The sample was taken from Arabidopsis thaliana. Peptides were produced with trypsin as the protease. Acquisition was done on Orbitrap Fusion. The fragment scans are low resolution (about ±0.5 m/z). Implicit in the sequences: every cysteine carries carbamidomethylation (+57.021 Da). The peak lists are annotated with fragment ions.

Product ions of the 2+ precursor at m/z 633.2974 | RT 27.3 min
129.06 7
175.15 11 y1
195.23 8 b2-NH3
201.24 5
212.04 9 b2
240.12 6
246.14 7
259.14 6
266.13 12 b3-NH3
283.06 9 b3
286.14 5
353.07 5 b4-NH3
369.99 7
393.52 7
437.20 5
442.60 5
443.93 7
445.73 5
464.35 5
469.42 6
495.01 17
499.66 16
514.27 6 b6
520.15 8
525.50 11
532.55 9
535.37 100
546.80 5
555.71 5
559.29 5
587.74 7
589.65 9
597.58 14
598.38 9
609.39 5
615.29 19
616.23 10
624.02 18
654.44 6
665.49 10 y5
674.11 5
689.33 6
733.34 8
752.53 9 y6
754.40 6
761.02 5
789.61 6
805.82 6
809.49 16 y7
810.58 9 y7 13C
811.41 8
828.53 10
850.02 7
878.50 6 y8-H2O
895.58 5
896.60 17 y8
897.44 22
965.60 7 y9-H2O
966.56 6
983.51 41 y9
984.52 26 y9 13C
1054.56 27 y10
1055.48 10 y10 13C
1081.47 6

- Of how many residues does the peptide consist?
  It contains 12 residues.

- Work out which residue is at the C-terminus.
  Arginine (R).

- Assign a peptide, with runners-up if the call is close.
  {"NPASSGSTQNFR": "almost certain"}